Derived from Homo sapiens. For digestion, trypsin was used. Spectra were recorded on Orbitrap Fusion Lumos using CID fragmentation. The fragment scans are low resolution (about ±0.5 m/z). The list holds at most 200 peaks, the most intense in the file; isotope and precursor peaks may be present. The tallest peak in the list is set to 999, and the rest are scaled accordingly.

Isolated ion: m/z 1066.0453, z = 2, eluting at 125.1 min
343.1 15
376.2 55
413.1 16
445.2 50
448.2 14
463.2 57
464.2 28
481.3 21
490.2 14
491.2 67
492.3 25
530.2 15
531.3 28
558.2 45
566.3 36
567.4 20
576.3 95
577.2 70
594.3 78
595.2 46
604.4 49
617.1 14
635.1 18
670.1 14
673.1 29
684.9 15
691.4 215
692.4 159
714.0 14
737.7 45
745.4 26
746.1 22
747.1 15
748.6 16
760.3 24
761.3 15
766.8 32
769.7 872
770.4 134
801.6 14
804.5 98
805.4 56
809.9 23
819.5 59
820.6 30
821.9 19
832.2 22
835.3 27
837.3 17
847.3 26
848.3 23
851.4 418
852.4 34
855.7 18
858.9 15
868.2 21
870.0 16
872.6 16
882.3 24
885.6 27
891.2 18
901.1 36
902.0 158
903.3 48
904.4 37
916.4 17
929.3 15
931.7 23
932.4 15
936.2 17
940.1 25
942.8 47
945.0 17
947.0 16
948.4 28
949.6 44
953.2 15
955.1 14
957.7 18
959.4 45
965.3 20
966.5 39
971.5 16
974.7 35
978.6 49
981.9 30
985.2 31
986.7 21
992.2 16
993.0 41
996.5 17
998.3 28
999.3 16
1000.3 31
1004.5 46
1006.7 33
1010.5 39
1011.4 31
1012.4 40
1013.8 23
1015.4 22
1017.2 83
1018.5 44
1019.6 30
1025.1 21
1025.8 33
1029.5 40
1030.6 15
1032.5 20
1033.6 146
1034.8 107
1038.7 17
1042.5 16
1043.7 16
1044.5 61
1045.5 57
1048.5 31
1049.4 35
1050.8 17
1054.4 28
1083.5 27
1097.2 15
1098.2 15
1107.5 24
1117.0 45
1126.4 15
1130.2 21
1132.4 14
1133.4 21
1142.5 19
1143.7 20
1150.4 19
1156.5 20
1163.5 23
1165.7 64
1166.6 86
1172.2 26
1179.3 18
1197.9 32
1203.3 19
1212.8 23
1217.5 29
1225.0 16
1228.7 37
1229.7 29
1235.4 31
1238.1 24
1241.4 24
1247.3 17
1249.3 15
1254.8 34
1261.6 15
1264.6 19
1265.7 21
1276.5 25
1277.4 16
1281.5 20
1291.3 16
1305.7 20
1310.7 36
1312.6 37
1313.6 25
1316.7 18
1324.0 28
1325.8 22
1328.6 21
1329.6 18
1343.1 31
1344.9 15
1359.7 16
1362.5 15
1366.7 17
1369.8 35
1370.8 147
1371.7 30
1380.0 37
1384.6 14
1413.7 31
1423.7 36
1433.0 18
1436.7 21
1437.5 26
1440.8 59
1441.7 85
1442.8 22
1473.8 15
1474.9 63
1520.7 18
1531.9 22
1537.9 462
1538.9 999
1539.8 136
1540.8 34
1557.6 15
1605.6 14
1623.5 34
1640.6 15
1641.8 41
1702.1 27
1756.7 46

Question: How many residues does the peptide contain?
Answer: 17 amino acid residues.

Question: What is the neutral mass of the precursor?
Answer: 2130.076 Da, the result of (m/z minus 1.00728) times 2.

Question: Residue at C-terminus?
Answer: K = lysine.

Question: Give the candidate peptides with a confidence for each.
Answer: TDITYPAGFM[Oxidation]DVISIDK[TMT6plex], probability 0.99

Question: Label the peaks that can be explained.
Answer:
| m/z | ion |
|---|---|
| 769.7 | y(12)^2 |
| 1537.9 | y(12) |
| 851.4 | y(13)^2 |
| 691.4 | b(6) or y(4) |
| 902.0 | y(14)^2 |
| 804.5 | y(5) |
| 576.3 | b(5)-H2O |
| 594.3 | b(5) |
| 491.2 | y(2) |
| 1165.7 | y(8) |
| 819.5 | b(8) |
| 805.4 | y(5)+i |
| 376.2 | y(1) |
| 604.4 | y(3) |
| 1018.5 | y(7) |
| 966.5 | b(9) |
| 566.3 | a(5) |
| 1369.8 | y(10) |
| 820.6 | b(8)+i |
| 1019.6 | y(7)+i |
| 948.4 | b(9)-H2O |
| 885.6 | y(6)-H2O |
| 492.3 | y(2)+i |

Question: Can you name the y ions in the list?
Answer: y1, y2, y3, y5, y7, y8, y10, y12, y13 and y14.

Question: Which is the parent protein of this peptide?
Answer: Small ribosomal subunit protein eS4, X isoform (RPS4X, P62701), residues 78 to 94.

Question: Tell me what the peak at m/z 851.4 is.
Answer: It is y(13)^2 at m/z 851.4: the last 13 residues (YPAGFMDVISIDK), charge 2+.